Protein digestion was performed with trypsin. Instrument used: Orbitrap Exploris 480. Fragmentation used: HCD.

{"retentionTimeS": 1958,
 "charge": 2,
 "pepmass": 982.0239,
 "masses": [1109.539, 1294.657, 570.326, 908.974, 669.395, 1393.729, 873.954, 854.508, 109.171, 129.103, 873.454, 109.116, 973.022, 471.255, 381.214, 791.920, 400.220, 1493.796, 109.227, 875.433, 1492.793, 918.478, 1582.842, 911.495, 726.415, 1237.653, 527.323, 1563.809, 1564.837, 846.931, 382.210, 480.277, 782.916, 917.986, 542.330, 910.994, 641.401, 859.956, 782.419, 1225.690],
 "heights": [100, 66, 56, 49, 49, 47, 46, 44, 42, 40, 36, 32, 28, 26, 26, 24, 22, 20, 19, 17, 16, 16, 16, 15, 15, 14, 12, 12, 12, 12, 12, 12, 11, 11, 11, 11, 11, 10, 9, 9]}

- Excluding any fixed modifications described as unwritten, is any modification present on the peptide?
  The answer is no.

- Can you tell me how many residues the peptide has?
  Residues: 18.

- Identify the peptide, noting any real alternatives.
  AAKEAVVGKPHHEEVYAK, probability 0.99

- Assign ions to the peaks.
  y9 (1109.54), y11 (1294.66), b6 (570.33), b17++ (908.97), b7 (669.40), y12 (1393.73), b16++ iso1 (873.95), b9 (854.51), y1-H2O (129.10), b16++ (873.45), prec-H2O++ (973.02), b5 (471.26), y3 (381.21), b15++ (791.92), b4 (400.22), y13 iso1 (1493.80), y7 (875.43), y13 (1492.79), b15 (1582.84), y16++ iso1 (911.50), b8 (726.42), b15-H2O (1564.84), y15++ (846.93), b4-H2O (382.21), y4 (480.28), b15-H2O++ (782.92), a6 (542.33), y16++ (910.99), a7 (641.40), y14++ (782.42), b12 (1225.69)

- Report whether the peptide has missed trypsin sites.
  Total missed: 1 (after K3).

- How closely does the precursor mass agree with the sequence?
  The error is +0.5 ppm relative to the theoretical m/z of 982.0234.

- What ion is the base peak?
  Peak m/z 1109.539 -> y9: the last 9 residues (PHHEEVYAK), charge 1+.